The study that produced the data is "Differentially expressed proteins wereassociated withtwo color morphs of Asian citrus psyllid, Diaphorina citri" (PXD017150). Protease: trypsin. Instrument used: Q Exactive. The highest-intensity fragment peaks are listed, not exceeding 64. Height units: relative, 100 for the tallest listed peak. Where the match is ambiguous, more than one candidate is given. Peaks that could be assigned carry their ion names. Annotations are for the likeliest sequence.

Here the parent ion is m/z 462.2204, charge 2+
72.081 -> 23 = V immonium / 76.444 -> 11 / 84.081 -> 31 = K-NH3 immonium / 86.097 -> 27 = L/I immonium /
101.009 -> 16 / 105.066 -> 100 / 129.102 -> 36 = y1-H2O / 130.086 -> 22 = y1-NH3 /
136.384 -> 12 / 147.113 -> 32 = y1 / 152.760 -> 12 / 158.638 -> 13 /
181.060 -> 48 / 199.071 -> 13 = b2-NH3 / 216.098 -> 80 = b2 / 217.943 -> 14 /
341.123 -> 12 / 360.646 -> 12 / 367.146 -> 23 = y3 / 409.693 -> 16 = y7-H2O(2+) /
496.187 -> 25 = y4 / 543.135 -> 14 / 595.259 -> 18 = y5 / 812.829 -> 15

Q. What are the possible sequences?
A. SQLVEC[Methylthio]AK, 0.99